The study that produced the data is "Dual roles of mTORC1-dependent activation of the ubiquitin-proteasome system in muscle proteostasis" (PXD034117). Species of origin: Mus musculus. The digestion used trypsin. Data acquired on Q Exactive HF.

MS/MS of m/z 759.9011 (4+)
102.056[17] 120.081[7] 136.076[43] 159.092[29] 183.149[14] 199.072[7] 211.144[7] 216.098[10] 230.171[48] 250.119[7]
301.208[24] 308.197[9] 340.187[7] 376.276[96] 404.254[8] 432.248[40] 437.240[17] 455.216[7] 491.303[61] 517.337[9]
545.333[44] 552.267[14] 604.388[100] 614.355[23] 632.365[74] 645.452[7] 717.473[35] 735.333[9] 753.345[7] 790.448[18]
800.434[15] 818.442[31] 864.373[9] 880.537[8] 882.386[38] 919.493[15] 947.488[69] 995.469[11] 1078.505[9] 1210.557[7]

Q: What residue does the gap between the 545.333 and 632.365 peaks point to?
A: The observed gap, 87.032, agrees with the residue mass of serine (S), 87.032.

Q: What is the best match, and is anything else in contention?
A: [+229.1629]-AMLSWEPPLEDGGSEITNYIIDK[+229.1629] (0.99)

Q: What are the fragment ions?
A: 102.056 immonium E; 136.076 immonium Y; 159.092 immonium W; 183.149 int. PL-CO; 211.144 int. PL; 216.098 int. TN; 230.171 whole tag; 301.208 b1; 308.197 int. PPL; 340.187 int. PLE; 376.276 y1; 404.254 a2; 432.248 b2; 437.240 int. EPPL; 455.216 int. PLED; 491.303 y2; 517.337 a3; 545.333 b3; 552.267 int. PPLED; 604.388 y3; 614.355 b4-H2O; 632.365 b4; 717.473 y4; 790.448 a5; 800.434 b5-H2O; 818.442 b5; 880.537 y5; 919.493 a6; 947.488 b6

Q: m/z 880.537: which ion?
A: m/z 880.537 is due to y5, that is, the last 5 residues (YIIDK), charge 1+.

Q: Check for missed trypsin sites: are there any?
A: None were missed.